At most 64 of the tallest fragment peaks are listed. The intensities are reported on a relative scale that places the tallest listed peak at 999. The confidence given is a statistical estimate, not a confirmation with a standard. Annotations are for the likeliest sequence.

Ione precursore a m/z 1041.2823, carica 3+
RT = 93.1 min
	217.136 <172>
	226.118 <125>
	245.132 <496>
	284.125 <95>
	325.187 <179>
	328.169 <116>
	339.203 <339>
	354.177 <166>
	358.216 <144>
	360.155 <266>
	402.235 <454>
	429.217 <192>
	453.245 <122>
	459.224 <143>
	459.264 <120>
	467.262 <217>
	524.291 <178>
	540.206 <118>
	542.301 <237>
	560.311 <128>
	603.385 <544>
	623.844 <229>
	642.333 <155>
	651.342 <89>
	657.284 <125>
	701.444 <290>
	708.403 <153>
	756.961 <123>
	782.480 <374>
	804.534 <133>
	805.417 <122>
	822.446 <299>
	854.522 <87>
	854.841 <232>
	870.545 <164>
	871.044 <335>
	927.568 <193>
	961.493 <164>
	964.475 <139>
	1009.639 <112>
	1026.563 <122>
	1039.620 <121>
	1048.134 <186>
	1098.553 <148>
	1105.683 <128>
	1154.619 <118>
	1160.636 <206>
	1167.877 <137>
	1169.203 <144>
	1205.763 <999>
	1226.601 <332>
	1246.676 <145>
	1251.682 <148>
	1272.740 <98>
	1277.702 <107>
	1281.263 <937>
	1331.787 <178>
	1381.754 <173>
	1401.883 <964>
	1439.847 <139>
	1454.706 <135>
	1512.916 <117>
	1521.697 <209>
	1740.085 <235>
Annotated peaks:
  402.24 y4
  782.48 y8
  1009.64 y10
  1205.76 y12
  603.39 y12++
  1401.88 y14
  701.44 y14++
  1740.09 y17
  870.55 y17++
  927.57 y18++
  1048.13 y20++
  1281.26 y24++
  1331.79 y25++
  245.13 b2
  358.22 b3
  459.26 b4
  560.31 b5
  1026.56 b9
  1154.62 b10
  1381.75 b12
  1512.92 y15-NH3
  756.96 y15-NH3++
  1039.62 y20-NH3++
  1272.74 y24-NH3++
  542.30 b5-H2O
  217.14 a2
  226.12 int(PQ)
  325.19 int(LNP)
  339.20 int(PLQ)
  354.18 int(PQQ)
  453.25 int(QLNP)
  467.26 int(PQQI)
  708.40 int(PQQIQL)
  871.04 y17++ M+1
Putative peptide: IMLTTPQQIQLNPLQPVPVVKPAVLPGTK at M+1 (prob. 0.90)
Molecular formula: C144H246N36O38S
Matched intensity: 66%
Neutral mass: 3120.825 Da (M+1 peak)
Order taken from the database: I1-M2, P6-I9, P13-Q15, P16-V17, P18-V19, V20-K21, P22-L25, P26-K29

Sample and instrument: Species sampled: Homo sapiens. Sample conditions: strain: A549; material: cells; treatment: TNF-alpha; extract: FLAG-TNF receptor complex pull-down, in-gel digestion; method: SILAC labelling; fraction: 2. The sample was digested using trypsin. The fragments were produced by HCD.